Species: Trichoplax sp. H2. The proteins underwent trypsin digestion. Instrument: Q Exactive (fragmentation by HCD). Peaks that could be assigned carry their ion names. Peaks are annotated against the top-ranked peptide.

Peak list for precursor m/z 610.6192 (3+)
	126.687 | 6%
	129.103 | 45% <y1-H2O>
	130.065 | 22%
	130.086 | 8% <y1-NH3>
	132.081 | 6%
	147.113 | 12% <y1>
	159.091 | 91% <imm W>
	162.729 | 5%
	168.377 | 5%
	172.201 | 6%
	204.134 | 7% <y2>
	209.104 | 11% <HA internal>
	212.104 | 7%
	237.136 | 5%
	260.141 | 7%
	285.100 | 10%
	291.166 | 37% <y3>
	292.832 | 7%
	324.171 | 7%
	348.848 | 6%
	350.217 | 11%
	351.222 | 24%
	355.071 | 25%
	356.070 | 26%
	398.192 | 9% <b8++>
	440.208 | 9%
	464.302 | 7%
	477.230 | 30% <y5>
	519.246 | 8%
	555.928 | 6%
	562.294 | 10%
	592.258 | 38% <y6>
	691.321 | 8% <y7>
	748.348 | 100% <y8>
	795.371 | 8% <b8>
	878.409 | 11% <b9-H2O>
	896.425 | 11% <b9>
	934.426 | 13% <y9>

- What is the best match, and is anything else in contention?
  AKHAADSNTWGVDGESGK
Match confidence: almost certain, 99%

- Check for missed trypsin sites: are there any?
  1 skipped, after K2.

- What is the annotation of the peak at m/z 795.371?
  Peak m/z 795.371 -> b8: the first 8 residues (AKHAADSN), charge 1+.

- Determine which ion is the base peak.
  That peak, m/z 748.348, is y8: the last 8 residues (GVDGESGK), charge 1+.

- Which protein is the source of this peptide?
  T-complex protein 1 subunit gamma (TRIADDRAFT_50033, B3RS97, Trichoplax adhaerens), residues 467 to 484.